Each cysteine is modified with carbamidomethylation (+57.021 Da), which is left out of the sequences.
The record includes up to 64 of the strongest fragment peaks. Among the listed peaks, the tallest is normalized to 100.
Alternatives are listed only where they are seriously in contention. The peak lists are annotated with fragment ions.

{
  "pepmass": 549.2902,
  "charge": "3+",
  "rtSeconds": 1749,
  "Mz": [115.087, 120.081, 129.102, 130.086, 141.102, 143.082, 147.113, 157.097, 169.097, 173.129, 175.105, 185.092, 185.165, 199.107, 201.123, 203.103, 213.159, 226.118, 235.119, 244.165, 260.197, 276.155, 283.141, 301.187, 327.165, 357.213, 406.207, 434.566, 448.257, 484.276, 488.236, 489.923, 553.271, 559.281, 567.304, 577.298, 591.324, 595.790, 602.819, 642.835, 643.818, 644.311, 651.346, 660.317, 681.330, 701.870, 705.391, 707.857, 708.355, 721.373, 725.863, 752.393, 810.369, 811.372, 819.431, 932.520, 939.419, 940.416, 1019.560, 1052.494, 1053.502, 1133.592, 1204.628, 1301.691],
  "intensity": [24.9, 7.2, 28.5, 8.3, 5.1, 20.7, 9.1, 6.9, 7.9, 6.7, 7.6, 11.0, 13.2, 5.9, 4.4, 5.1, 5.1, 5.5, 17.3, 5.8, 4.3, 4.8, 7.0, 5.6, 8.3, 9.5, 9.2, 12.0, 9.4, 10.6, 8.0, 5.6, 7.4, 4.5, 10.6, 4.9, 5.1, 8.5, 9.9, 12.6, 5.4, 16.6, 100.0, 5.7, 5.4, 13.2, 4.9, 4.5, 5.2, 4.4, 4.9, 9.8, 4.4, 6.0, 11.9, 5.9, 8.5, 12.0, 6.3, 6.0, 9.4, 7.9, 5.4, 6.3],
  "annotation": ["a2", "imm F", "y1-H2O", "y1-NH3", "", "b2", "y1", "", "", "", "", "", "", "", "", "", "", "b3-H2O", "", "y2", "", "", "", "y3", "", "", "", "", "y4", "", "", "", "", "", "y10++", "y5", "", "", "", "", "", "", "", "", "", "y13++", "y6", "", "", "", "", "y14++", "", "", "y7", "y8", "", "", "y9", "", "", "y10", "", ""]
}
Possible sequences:
1) AATATPNSLNKEFGPK (prob. 95%)
Modifications: none
Calculated mass: 1644.8471 Da
Mass error: +1.0 ppm
Matched intensity: 32%
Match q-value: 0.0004
Residues the ladder does not order: A4-P6

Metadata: Digestion protease: trypsin. The mass spectrometer was Q Exactive HF.